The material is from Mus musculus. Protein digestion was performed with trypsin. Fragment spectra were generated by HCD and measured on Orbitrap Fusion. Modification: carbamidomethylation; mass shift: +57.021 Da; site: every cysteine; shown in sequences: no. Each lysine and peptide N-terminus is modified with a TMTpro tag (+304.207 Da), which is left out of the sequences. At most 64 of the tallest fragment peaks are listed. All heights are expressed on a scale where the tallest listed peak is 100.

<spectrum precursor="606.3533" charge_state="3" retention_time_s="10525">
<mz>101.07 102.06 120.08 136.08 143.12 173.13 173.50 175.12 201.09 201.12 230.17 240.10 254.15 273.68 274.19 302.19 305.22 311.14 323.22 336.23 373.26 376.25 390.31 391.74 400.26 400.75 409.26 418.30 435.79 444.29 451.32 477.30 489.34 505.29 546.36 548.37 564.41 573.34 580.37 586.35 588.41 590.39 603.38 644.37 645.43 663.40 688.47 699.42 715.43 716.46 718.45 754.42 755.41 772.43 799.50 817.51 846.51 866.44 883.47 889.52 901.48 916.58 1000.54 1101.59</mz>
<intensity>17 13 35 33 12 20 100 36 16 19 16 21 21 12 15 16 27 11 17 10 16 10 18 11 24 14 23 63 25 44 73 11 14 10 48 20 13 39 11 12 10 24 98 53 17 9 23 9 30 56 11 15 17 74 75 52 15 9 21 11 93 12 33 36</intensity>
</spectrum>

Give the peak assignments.
imm(Q)	101.07
imm(E)	102.06
internal TV-CO	173.13
y1	175.12
internal AE	201.09
internal TV	201.12
y2	274.19
tag ion	305.22
y3	373.26
a1	390.31
b1	418.30
y4	444.29
b2	546.36
y5	573.34
b3-NH3	586.35
b3	603.38
y6	644.37
a4	688.47
b4	716.46
y7-H2O	754.42
y7-NH3	755.41
y7	772.43
b5-H2O	799.50
b5	817.51
y8-H2O	883.47
y8	901.48
b6	916.58
y9	1000.54
y10	1101.59

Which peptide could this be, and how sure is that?
IQGLTVEQAEAVVR
P(correct): 99%

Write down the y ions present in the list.
y1, y2, y3, y4, y5, y6, y7, y8, y9 and y10.